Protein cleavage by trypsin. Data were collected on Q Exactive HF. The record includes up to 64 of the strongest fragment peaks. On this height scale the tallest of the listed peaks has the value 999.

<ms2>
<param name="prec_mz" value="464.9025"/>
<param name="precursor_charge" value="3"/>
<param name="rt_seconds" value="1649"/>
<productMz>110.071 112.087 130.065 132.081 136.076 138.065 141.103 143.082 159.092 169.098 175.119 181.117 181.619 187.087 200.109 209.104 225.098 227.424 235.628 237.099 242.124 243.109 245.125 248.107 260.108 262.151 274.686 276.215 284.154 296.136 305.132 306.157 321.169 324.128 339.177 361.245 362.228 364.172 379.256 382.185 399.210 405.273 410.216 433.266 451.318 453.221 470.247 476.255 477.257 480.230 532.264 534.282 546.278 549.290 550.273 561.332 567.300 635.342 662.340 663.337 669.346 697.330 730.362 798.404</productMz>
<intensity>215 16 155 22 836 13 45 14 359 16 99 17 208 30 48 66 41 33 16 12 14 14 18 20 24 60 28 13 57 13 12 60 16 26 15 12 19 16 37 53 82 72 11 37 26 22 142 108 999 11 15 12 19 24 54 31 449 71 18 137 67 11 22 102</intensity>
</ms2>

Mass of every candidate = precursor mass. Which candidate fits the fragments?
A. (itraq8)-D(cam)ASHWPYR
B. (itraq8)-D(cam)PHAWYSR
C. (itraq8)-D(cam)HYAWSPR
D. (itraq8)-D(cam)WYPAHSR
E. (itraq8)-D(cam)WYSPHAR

(itraq8)-D(cam)WYPAHSR, option D. Count of matched b and y ions: 3 for A, 3 for B, 2 for C, 11 for D and 6 for E.

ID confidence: highly likely, 90%
What each peak is:
110.071: imm. H
112.087: imm. R-NH3
136.076: imm. Y
141.103: int. PA-CO
159.092: imm. W
169.098: int. PA
175.119: y1
200.109: y3²⁺
209.104: int. AH
225.098: int. HS
235.628: y4²⁺
245.125: y2-NH3
262.151: y2
284.154: y5²⁺
296.136: int. AHS
306.157: int. PAH
382.185: y3-NH3
399.210: y3
453.221: y4-NH3
470.247: y4
477.257: b1
549.290: y5-H2O
550.273: y5-NH3
567.300: y5
635.342: a2
663.337: b2
730.362: y6
798.404: a3